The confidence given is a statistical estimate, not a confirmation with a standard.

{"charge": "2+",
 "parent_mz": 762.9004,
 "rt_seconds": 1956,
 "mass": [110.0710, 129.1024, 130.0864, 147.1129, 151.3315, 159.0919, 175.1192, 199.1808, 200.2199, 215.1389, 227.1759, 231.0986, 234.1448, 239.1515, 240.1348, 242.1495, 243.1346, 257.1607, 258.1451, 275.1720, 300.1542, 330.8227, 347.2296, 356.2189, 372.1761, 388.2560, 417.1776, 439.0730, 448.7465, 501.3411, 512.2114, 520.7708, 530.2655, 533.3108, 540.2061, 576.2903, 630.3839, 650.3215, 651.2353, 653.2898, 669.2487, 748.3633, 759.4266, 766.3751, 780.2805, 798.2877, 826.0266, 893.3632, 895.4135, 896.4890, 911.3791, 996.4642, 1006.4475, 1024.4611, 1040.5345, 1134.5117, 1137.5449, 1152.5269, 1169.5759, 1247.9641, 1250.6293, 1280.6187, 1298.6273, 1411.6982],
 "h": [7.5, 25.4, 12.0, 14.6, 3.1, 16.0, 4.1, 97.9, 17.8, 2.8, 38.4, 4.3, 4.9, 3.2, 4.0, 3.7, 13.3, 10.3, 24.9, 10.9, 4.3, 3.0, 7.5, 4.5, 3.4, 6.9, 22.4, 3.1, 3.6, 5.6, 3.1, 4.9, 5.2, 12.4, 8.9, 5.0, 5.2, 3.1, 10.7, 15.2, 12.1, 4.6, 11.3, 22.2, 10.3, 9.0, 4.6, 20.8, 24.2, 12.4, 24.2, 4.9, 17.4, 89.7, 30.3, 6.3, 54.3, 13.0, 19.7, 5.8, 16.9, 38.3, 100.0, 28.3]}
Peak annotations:
- 147.11: y1 +K
- 275.17: y2 +Q
- 388.26: y3 +L
- 501.34: y4 +L
- 630.38: y5 +E
- 759.43: y6 +E
- 896.49: y7 +H
- 448.75: y7^2
- 1040.53: y9 +GS
- 520.77: y9^2
- 1169.58: y10 +E
- 1298.63: y11 +E
- 1411.70: y12 +I
- 227.18: b2 +II
- 356.22: b3 +E
- 766.38: b7
- 895.41: b8 +E
- 1024.46: b9 +E
- 1137.54: b10 +L
- 1250.63: b11 +L
- 129.10: y1-18
- 130.09: y1-17
- 257.16: y2-18
- 258.15: y2-17
- 576.29: y10-18^2
- 1280.62: y11-18
- 748.36: b7-18
- 1006.45: b9-18
- 199.18: a2
- 996.46: a9
- 215.14: IE-28 internal
- 242.15: LQ internal
- 243.13: IE internal
- 372.18: IEE internal
- 110.07: immonium H
ID: IIEEGSHEELLQK (99%)
Formula: C66H109N17O24
Monoisotopic mass: 1523.7831 Da
Precursor error: +2.0 ppm
Share of listed intensity explained: 75%
Cleavages seen: 11 of 12
Measured neutral mass: 1523.786 Da
Stretches of unproven order: G5-S6

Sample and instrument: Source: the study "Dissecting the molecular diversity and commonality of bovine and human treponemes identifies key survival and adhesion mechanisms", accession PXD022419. The sample: organism: Treponema phagedenis; material: cell pellet. Proteins were proteolysed with trypsin. The instrument used was Q Exactive.